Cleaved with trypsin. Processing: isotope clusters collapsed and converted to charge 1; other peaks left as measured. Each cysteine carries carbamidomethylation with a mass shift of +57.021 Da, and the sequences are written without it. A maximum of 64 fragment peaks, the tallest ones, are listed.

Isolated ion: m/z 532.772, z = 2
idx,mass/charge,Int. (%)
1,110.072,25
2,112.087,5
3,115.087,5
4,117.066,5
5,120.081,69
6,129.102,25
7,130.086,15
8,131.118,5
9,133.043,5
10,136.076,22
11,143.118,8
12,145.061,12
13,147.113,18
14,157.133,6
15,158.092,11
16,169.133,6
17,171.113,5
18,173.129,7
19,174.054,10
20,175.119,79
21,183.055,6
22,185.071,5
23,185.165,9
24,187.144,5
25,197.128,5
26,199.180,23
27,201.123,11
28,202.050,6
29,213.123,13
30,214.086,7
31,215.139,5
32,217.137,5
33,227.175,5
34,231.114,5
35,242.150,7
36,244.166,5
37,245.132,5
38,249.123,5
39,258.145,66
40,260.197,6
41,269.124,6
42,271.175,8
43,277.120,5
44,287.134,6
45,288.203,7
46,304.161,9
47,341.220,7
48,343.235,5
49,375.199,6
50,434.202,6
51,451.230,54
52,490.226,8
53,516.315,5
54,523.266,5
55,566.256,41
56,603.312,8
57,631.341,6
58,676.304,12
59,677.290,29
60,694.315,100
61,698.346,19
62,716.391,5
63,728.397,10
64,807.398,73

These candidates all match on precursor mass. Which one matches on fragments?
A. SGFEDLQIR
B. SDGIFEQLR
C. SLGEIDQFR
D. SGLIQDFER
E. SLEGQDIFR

D
Matches (b and y ions) = 3 for A, 2 for B, 4 for C, 8 for D and 2 for E.

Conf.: 0.99
What each peak is: 112.09: R-NH3 immonium; 117.07: a2; 120.08: F immonium; 143.12: internal GL-CO; 145.06: b2; 158.09: y1-NH3; 171.11: internal GL; 175.12: y1; 199.18: internal LI-CO; 227.18: internal LI; 242.15: internal IQ; 249.12: internal FE-CO; 258.15: b3; 277.12: internal FE; 287.13: y2-NH3; 304.16: y2; 434.20: y3-NH3; 451.23: y3; 566.26: y4; 676.30: y5-H2O; 677.29: y5-NH3; 694.32: y5; 807.40: y6